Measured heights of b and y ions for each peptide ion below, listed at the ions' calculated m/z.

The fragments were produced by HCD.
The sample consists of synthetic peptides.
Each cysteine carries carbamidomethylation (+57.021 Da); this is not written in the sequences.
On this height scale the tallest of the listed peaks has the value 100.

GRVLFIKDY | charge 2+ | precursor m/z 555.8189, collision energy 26
814.53  36 <b7>
686.43  74 <b6>
685.36  2 <y5>
573.35  19 <b5>
538.29  5 <y4>
465.28  100 <b8(2+)>
426.28  7 <b4>
425.20  21 <y3>
407.77  2 <b7(2+)>
297.11  21 <y2>
182.08  5 <y1>

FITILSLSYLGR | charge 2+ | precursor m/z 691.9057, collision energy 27
1235.74  1 <y11>
1122.65  79 <y10>
1021.60  25 <y9>
908.52  87 <y8>
875.52  1 <b8>
795.44  100 <y7>
708.40  27 <y6>
675.41  3 <b6>
595.32  38 <y5>
588.38  5 <b5>
561.83  1 <y10(2+)>
508.29  16 <y4>
475.29  18 <b4>
454.76  2 <y8(2+)>
362.21  36 <b3>
345.22  4 <y3>
261.16  37 <b2>
232.14  9 <y2>
175.12  2 <y1>

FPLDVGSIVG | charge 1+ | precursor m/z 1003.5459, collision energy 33
928.51  14 <b9>
829.45  23 <b8>
716.36  39 <b7>
629.33  16 <b6>
572.31  34 <b5>
473.24  100 <b4>
358.21  17 <b3>
245.13  23 <b2>

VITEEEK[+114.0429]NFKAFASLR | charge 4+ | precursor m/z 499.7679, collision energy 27
1053.58  1 <y9>
892.45  11 <y14(2+)>
841.93  19 <y13(2+)>
792.47  2 <y7>
777.41  61 <y12(2+)>
775.90  1 <b12(2+)>
712.89  17 <y11(2+)>
664.38  19 <y6>
648.36  14 <y10(2+)>
633.00  16 <y15(3+)>
607.98  1 <b15(3+)>
595.30  100 <y14(3+)>
593.34  14 <y5>
570.29  2 <b14(3+)>
561.62  5 <y13(3+)>
527.30  14 <y9(2+)>
518.61  2 <y12(3+)>
517.60  1 <b12(3+)>
470.27  5 <y8(2+)>
446.27  16 <y4>
443.25  1 <b4>
432.58  2 <y10(3+)>
396.74  5 <y7(2+)>
375.24  12 <y3>
314.21  2 <b3>
297.17  2 <y5(2+)>
288.20  2 <y2>
213.16  27 <b2>
175.12  4 <y1>

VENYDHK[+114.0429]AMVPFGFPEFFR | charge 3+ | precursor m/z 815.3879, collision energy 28
1301.59  38 <b10>
1242.63  5 <y10>
1202.53  18 <b9>
1143.56  100 <y9>
1108.52  2 <y17(2+)>
1071.49  8 <b8>
1046.51  24 <y8>
1000.45  4 <b7>
899.44  41 <y7>
875.41  3 <b14(2+)>
842.42  10 <y6>
773.36  3 <b12(2+)>
758.31  4 <b6>
699.83  3 <b11(2+)>
695.35  53 <y5>
651.30  15 <b10(2+)>
621.82  5 <y10(2+)>
601.77  15 <b9(2+)>
598.30  2 <y4>
572.28  56 <y9(2+)>
536.25  6 <b8(2+)>
506.22  2 <b4>
469.26  3 <y3>
450.22  3 <y7(2+)>
348.18  5 <y5(2+)>
343.16  5 <b3>
322.19  1 <y2>
229.12  16 <b2>
175.12  3 <y1>

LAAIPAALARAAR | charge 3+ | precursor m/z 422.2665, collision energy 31
896.54  4 <y9>
576.35  27 <y12(2+)>
540.84  45 <y11(2+)>
505.32  11 <y10(2+)>
448.77  100 <y9(2+)>
400.25  3 <y8(2+)>
364.73  2 <y7(2+)>
256.17  15 <b3>
185.13  21 <b2>
175.12  5 <y1>

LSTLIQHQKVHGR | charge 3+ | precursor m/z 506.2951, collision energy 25
861.48  3 <y7>
724.42  3 <y6>
702.40  87 <y12(2+)>
658.88  100 <y11(2+)>
608.36  36 <y10(2+)>
551.82  44 <y9(2+)>
525.31  3 <b9(2+)>
495.27  15 <y8(2+)>
468.27  3 <y4>
431.24  7 <y7(2+)>
415.26  3 <b4>
369.20  3 <y3>
362.71  3 <y6(2+)>
302.17  4 <b3>
232.14  2 <y2>
201.12  20 <b2>
175.12  5 <y1>

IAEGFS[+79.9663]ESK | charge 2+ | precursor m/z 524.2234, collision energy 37
934.36  16 <y8>
863.32  5 <y7>
734.28  13 <y6>
530.19  6 <y4>
363.19  21 <y3>
314.17  4 <b3>
234.14  58 <y2>
185.13  100 <b2>
147.11  38 <y1>

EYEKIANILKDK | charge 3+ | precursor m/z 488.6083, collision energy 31
914.57  10 <y8>
848.41  9 <b7>
801.48  15 <y7>
730.45  23 <y6>
667.89  18 <y11(2+)>
663.33  3 <b5>
659.36  24 <b11(2+)>
616.40  25 <y5>
586.36  29 <y10(2+)>
521.83  28 <y9(2+)>
503.32  100 <y4>
457.79  15 <y8(2+)>
401.25  13 <y7(2+)>
390.23  48 <y3>
365.73  8 <y6(2+)>
308.71  14 <y5(2+)>
293.11  8 <b2>
262.14  43 <y2>
252.16  12 <y4(2+)>
195.62  2 <y3(2+)>
147.11  51 <y1>

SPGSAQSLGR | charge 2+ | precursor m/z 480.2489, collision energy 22
775.41  59 <y8>
728.36  3 <b8>
718.38  17 <y7>
631.35  29 <y6>
615.27  1 <b7>
560.32  26 <y5>
528.24  8 <b6>
436.73  100 <y9(2+)>
432.26  23 <y4>
400.18  13 <b5>
388.21  10 <y8(2+)>
345.22  5 <y3>
329.15  17 <b4>
316.18  2 <y6(2+)>
242.11  12 <b3>
232.14  11 <y2>
185.09  24 <b2>
175.12  3 <y1>

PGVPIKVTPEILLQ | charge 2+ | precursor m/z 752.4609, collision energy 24
1357.85  7 <b13>
1250.77  8 <y11>
1244.76  27 <b12>
1131.68  22 <b11>
1018.59  6 <b10>
813.47  2 <y7>
792.50  9 <b8>
712.42  3 <y6>
691.45  6 <b7>
679.43  47 <b13(2+)>
625.89  2 <y11(2+)>
622.88  100 <b12(2+)>
592.38  2 <b6>
566.34  49 <b11(2+)>
509.80  5 <b10(2+)>
486.33  1 <y4>
464.29  8 <b5>
373.24  4 <y3>
260.16  20 <y2>
254.15  21 <b3>
155.08  6 <b2>
147.08  13 <y1>

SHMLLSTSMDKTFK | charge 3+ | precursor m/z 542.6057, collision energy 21
1157.59  2 <y10>
1103.49  2 <b10>
1044.50  6 <y9>
957.47  2 <y8>
857.42  7 <b8>
856.42  13 <y7>
770.39  9 <b7>
769.39  13 <y6>
740.35  4 <b13(2+)>
701.36  100 <y12(2+)>
669.34  7 <b6>
666.82  6 <b12(2+)>
638.35  11 <y5>
635.84  20 <y11(2+)>
582.31  9 <b5>
579.30  9 <y10(2+)>
522.76  9 <y9(2+)>
479.24  7 <y8(2+)>
469.22  6 <b4>
429.21  2 <b8(2+)>
428.72  9 <y7(2+)>
395.23  6 <y3>
356.14  11 <b3>
262.17  7 <y4(2+)>
225.10  50 <b2>
147.11  7 <y1>

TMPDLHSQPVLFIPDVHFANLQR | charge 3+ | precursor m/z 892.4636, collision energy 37
1456.77  11 <y12>
1366.68  9 <b12>
1309.70  8 <y11>
1219.61  9 <b11>
1196.62  100 <y10>
1106.53  15 <b10>
1099.56  11 <y9>
984.54  34 <y8>
910.41  15 <b8>
885.47  27 <y7>
748.41  54 <y6>
695.32  8 <b6>
601.34  30 <y5>
598.81  20 <y10(2+)>
550.29  12 <y9(2+)>
530.30  6 <y4>
492.77  5 <y8(2+)>
443.24  22 <y7(2+)>
233.10  10 <b2>
175.12  23 <y1>